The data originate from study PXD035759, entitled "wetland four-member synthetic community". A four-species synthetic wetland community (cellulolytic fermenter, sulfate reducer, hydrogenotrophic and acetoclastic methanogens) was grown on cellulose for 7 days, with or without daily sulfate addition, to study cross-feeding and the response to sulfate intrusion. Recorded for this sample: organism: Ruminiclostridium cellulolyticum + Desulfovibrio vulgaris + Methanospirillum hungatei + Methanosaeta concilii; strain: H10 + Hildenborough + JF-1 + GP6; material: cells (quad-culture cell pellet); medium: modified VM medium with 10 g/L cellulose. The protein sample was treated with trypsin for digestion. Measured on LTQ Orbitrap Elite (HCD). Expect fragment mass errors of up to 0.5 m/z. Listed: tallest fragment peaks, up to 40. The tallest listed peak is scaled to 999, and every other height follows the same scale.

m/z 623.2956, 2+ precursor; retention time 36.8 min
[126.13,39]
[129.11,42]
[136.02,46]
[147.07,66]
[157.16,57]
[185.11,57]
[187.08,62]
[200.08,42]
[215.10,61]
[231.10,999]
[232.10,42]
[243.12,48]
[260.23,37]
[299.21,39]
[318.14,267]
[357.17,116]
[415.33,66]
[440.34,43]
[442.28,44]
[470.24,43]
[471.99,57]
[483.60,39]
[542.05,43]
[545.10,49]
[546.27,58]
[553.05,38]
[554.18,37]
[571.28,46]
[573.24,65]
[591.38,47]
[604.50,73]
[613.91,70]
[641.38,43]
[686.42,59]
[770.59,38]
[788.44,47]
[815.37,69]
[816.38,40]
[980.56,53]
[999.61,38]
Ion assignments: a2 at 215.10; y2 at 231.10; b2 at 243.12; y3 at 318.14; b3 at 357.17; a4 at 442.28; b4 at 470.24; b5 at 571.28; b6 at 686.42; b7 at 815.37; b7 iso1 at 816.38
Proposed peptides: {"LENITDEISPD": 0.99}
Chemical formula: C52H84N12O23
Monoisotopic mass: 1244.5772 Da
Matched intensity: 56%
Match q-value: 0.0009
Observed mass: 1244.577 Da
Peptide ends: one end was not made by the enzyme
Residues the ladder does not order: L1-E2, P10-D11